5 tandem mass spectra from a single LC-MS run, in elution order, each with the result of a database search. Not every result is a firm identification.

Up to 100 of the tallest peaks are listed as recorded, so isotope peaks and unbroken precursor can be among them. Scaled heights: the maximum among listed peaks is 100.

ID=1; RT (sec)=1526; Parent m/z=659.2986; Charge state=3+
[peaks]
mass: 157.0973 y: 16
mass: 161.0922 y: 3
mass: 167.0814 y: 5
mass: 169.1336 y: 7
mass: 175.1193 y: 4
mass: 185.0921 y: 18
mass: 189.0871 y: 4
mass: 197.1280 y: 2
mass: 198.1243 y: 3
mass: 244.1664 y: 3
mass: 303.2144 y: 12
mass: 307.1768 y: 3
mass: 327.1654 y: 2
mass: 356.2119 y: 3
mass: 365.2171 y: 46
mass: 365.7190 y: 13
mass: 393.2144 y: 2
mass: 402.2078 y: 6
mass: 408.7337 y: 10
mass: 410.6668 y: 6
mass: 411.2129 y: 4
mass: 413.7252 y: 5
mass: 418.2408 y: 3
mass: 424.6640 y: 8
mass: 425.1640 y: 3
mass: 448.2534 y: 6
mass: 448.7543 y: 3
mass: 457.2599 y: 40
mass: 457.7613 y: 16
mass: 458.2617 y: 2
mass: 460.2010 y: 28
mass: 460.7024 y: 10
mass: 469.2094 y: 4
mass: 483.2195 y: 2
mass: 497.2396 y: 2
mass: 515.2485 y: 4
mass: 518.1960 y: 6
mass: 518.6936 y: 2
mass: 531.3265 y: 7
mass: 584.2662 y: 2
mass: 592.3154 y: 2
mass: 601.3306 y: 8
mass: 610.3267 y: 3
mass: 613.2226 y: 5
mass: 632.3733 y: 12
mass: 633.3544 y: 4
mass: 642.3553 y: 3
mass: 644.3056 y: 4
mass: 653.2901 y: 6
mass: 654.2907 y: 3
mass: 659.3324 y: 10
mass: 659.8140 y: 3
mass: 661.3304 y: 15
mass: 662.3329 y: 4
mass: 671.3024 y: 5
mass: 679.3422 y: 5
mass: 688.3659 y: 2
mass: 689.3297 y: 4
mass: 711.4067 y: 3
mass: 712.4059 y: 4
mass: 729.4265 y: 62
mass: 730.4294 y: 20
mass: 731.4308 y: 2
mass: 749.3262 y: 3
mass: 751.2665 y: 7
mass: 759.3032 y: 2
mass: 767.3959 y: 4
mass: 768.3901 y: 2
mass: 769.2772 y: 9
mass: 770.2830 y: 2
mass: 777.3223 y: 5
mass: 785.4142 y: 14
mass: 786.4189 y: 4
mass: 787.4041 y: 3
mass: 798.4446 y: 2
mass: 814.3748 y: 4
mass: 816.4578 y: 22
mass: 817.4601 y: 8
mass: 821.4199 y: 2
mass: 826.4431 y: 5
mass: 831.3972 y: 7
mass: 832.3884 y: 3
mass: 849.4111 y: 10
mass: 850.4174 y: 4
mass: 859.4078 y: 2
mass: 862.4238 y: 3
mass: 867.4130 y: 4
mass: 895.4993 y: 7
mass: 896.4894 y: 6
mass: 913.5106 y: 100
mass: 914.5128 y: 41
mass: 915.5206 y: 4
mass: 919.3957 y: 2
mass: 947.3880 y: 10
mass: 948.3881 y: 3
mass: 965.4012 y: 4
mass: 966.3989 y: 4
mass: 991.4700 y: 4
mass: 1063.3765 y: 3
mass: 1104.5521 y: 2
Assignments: 157.0973 -> int. PS-CO | 161.0922 -> a2 | 167.0814 -> int. PS-H2O | 169.1336 -> int. PV-CO | 185.0921 -> int. PS | 189.0871 -> b2 | 197.1280 -> int. PV | 303.2144 -> y2 | 356.2119 -> y6-H2O(2+) | 365.2171 -> y6(2+) | 365.7190 -> y6(2+) isotope | 408.7337 -> y7(2+) | 418.2408 -> y3 | 448.2534 -> y8-H2O(2+) | 448.7543 -> y8-H2O(2+) isotope | 457.2599 -> y8(2+) | 457.7613 -> y8(2+) isotope | 458.2617 -> y8(2+) 2nd isotope | 515.2485 -> b5-H3PO4 | 531.3265 -> y4 | 613.2226 -> b5 | 632.3733 -> y5 | 653.2901 -> precursor-H2O(3+) | 712.4059 -> y6-NH3 | 729.4265 -> y6 | 730.4294 -> y6 isotope | 731.4308 -> y6 2nd isotope | 769.2772 -> b7-H3PO4 | 770.2830 -> b7-H3PO4 isotope | 798.4446 -> y7-H2O | 816.4578 -> y7 | 817.4601 -> y7 isotope | 895.4993 -> y8-H2O | 896.4894 -> y8-NH3 | 913.5106 -> y8 | 914.5128 -> y8 isotope | 915.5206 -> y8 2nd isotope | 965.4012 -> b9-H3PO4 | 966.3989 -> b9-H3PO4 isotope | 1063.3765 -> b9
Rank 1: TSS[+79.9663]KESS[+79.9663]PVPSPTLDRK (confidence 65%) or TSS[+79.9663]KES[+79.9663]SPVPSPTLDRK (confidence 20%)
Localization is not certain.

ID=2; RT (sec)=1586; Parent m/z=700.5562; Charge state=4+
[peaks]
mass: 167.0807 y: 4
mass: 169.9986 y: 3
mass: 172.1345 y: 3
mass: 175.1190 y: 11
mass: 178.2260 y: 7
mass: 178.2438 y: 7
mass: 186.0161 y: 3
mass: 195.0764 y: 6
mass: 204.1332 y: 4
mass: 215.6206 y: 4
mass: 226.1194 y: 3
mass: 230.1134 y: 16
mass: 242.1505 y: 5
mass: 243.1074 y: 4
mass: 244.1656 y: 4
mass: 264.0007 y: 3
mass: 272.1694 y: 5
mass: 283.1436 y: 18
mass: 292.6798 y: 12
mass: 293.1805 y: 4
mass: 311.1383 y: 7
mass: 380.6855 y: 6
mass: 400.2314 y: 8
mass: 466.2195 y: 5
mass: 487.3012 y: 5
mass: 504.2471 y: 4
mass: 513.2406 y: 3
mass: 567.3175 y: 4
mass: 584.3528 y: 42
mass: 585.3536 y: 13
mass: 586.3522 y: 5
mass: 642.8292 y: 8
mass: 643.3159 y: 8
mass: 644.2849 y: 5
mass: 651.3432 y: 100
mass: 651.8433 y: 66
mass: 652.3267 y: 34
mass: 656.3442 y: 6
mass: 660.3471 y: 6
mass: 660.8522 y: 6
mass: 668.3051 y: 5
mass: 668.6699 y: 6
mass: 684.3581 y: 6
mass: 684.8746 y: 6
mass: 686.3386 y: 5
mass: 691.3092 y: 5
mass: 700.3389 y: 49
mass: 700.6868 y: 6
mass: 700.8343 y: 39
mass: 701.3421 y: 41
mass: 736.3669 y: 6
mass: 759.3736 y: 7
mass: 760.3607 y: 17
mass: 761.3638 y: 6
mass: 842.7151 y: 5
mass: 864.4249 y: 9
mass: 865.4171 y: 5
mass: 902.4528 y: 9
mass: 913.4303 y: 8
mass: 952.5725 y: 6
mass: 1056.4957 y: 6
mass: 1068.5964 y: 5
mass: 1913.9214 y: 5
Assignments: 175.1190 -> y1 | 230.1134 -> b2 | 272.1694 -> y2 | 292.6798 -> y5(2+) | 293.1805 -> y5(2+) isotope | 487.3012 -> y4 | 567.3175 -> y5-NH3 | 584.3528 -> y5 | 585.3536 -> y5 isotope | 586.3522 -> y5 2nd isotope | 684.3581 -> y13(2+) | 902.4528 -> y17(2+) | 952.5725 -> y9
Rank 1: TQNSC[+57.0215]M[+15.9949]EES[+79.9663]PTAGDKDGPTLPSKPR (confidence 65%) or TQNS[+79.9663]C[+57.0215]M[+15.9949]EESPTAGDKDGPTLPSKPR (confidence 15%) or TQNSC[+57.0215]M[+15.9949]EESPT[+79.9663]AGDKDGPTLPSKPR (confidence 5%)
Localization is not certain.

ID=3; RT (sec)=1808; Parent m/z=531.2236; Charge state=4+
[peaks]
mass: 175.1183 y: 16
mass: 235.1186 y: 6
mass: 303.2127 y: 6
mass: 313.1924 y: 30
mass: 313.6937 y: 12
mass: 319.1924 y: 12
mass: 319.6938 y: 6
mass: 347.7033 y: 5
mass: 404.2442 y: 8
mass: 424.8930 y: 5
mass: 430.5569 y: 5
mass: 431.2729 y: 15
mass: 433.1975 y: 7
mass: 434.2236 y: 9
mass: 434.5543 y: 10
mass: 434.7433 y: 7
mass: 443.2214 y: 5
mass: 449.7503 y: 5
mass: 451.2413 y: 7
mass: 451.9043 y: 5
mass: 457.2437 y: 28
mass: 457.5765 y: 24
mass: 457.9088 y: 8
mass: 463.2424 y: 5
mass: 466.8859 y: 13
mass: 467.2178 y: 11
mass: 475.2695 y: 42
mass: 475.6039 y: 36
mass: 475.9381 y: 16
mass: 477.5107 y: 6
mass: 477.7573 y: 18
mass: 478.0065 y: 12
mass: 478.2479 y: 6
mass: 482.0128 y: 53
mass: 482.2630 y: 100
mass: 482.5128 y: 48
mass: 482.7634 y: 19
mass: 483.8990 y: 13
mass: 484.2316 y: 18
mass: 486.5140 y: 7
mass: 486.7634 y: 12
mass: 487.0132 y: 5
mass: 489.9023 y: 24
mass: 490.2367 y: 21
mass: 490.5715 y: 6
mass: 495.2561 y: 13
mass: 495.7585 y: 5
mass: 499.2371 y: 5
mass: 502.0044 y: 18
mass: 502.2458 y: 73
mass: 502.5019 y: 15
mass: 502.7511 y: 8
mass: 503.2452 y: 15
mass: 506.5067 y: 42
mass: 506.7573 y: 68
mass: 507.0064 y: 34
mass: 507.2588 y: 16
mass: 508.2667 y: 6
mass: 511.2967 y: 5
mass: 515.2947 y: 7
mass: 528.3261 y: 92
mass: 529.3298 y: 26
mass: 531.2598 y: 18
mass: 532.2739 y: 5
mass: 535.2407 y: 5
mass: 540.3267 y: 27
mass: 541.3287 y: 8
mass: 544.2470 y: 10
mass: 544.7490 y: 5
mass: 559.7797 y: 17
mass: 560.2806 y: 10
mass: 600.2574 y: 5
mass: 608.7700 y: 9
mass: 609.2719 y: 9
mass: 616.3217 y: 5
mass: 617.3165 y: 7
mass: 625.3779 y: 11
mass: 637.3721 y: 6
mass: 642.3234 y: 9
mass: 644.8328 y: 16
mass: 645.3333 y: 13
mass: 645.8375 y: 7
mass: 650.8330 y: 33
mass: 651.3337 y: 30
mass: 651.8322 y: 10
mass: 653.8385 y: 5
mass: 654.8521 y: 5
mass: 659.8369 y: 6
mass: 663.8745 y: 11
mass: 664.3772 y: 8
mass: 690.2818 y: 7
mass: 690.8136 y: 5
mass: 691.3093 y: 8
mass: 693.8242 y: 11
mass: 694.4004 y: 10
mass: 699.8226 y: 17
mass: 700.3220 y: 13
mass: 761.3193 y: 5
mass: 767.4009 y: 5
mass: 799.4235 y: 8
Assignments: 175.1183 -> y1 | 235.1186 -> b2 | 443.2214 -> y3 | 690.2818 -> y5 | 761.3193 -> y6
Rank 1: HPWIS[+79.9663]HRS[+79.9663]TVASC[+57.0215]MHR (confidence 40%) or HPWIS[+79.9663]HRST[+79.9663]VASC[+57.0215]MHR (confidence 30%) or HPWISHRS[+79.9663]T[+79.9663]VASC[+57.0215]MHR (confidence 15%)
Localization is not certain.

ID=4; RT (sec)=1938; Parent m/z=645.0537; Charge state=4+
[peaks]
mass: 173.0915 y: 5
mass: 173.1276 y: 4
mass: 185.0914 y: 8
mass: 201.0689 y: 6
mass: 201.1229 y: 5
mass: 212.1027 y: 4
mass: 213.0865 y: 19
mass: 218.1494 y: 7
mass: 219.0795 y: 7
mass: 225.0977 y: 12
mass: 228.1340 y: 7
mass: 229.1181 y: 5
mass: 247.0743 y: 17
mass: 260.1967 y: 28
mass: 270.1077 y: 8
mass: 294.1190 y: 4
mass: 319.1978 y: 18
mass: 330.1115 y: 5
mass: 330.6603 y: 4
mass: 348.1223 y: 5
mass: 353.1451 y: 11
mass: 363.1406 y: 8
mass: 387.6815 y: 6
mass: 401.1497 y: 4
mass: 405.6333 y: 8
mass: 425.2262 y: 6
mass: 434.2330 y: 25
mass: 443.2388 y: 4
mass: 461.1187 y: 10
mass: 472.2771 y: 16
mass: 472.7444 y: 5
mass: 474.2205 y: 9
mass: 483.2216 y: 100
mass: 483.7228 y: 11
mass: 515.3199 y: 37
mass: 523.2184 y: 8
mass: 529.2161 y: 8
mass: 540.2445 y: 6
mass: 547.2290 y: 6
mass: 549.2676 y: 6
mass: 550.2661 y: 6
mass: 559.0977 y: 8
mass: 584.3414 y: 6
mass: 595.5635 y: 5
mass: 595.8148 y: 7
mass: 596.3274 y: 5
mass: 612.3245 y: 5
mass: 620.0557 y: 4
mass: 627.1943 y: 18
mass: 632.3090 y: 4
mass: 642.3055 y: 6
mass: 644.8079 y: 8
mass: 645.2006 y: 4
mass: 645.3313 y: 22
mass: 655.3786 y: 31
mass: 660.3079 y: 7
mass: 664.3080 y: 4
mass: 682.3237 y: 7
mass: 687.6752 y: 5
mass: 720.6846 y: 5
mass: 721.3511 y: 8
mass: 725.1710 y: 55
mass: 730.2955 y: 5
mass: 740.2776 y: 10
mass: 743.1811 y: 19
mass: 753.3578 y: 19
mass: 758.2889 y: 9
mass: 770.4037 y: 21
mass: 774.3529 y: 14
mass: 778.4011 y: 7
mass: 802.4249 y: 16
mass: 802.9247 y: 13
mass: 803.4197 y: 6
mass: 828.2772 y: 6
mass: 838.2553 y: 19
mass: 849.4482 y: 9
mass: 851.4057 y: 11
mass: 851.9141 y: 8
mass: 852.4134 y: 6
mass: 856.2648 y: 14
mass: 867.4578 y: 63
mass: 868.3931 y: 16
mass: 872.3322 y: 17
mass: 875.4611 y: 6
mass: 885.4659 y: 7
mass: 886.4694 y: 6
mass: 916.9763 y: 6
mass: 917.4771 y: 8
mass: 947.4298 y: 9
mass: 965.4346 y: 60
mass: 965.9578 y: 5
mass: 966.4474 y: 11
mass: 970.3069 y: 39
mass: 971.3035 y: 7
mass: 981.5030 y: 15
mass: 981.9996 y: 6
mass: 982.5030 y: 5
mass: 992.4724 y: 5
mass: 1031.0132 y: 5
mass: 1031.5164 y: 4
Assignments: 219.0795 -> a2 | 247.0743 -> b2 | 260.1967 -> y2 | 330.1115 -> b3-H2O | 348.1223 -> b3 | 401.1497 -> b4-H2O | 472.2771 -> y4 | 802.4249 -> y14-H3PO4(2+) | 802.9247 -> y14-H3PO4(2+) isotope | 803.4197 -> y14-H3PO4(2+) 2nd isotope | 851.4057 -> y14(2+) | 851.9141 -> y14(2+) isotope | 852.4134 -> y14(2+) 2nd isotope | 916.9763 -> y16-H3PO4(2+) | 917.4771 -> y16-H3PO4(2+) isotope | 965.9578 -> y16(2+) | 981.5030 -> y17-H3PO4(2+) | 981.9996 -> y17-H3PO4(2+) isotope | 982.5030 -> y17-H3PO4(2+) 2nd isotope
Rank 1: MDTAVETQPTC[+57.0215]RS[+79.9663]PSHKVPDLK (confidence 65%) or MDTAVETQPTC[+57.0215]RSPS[+79.9663]HKVPDLK (confidence 15%) or MDTAVETQPT[+79.9663]C[+57.0215]RSPSHKVPDLK (confidence 10%)
Localization is not certain.

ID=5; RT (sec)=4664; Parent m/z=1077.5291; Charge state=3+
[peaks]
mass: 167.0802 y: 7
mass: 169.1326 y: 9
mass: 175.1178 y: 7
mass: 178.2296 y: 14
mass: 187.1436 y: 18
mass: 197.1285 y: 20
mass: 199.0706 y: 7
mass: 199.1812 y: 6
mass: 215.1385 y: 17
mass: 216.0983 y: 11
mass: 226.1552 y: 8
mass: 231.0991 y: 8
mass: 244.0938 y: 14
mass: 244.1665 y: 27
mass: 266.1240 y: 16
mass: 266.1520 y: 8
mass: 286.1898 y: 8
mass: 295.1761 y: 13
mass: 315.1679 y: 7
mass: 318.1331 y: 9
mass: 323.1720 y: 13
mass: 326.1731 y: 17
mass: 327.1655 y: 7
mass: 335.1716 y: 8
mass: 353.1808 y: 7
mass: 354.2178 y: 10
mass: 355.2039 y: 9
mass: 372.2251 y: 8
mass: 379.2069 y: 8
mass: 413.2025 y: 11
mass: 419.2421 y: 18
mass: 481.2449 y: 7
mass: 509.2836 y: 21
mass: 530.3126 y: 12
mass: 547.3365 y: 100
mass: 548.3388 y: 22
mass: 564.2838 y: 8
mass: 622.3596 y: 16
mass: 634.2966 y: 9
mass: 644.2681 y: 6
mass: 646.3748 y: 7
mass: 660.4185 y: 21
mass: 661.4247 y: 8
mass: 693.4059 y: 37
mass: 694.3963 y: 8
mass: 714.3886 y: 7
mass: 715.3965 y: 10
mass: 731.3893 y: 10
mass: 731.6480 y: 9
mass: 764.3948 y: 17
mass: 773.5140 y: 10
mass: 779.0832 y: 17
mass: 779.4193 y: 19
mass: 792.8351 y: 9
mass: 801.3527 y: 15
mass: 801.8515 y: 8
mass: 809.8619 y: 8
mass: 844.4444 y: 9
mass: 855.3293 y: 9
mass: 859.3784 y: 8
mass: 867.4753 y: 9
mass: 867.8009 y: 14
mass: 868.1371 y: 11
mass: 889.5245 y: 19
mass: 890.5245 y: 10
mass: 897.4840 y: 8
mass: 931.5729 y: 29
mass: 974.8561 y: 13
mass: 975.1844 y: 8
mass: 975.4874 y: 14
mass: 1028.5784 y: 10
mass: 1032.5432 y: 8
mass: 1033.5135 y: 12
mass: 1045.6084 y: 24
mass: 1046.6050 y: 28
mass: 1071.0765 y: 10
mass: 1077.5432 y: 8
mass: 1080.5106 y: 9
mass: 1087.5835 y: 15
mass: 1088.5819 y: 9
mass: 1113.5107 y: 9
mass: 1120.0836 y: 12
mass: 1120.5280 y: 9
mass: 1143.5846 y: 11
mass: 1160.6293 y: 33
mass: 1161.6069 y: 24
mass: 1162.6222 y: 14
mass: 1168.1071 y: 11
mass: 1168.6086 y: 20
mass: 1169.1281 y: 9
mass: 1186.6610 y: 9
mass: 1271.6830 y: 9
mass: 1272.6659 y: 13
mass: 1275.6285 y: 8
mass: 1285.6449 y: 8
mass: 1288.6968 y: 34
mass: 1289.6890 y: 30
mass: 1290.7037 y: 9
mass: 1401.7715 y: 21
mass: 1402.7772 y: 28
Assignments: 286.1898 -> y2-NH3 | 327.1655 -> int. PTQ | 335.1716 -> b4-H2O | 353.1808 -> b4 | 481.2449 -> b5 | 530.3126 -> y4-NH3 | 547.3365 -> y4 | 548.3388 -> y4 isotope | 564.2838 -> b6-H2O | 660.4185 -> y5 | 661.4247 -> y5 isotope | 764.3948 -> b8-H3PO4 | 773.5140 -> y6 | 931.5729 -> y8 | 975.4874 -> b10-H3PO4 | 1028.5784 -> y9-NH3 | 1045.6084 -> y9 | 1046.6050 -> y9 isotope | 1160.6293 -> y10 | 1271.6830 -> y11-NH3 | 1288.6968 -> y11 | 1289.6890 -> y11 isotope | 1401.7715 -> y12 | 1402.7772 -> y12 isotope
Rank 1: PGPTQTLS[+79.9663]PNGENNNDIIQDNGTIIPFRK (confidence 75%) or PGPTQT[+79.9663]LSPNGENNNDIIQDNGTIIPFRK (confidence 10%)
Localization is not certain.

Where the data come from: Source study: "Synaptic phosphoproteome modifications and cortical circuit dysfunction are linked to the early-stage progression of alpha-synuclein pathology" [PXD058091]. The biological material was derived from Mus musculus. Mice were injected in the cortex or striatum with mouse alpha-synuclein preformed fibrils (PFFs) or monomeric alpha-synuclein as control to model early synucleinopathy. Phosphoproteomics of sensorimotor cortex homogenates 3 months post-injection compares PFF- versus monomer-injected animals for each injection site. Sample conditions: strain: C57; material: sensorimotor cortex homogenate; treatment: monomeric alpha-synuclein (control); time: 3 months post-injection; extract: phosphopeptide enrichment (PolyMAC). The digesting enzyme was trypsin. Fragmentation was carried out by HCD, with Orbitrap Fusion Lumos as the instrument.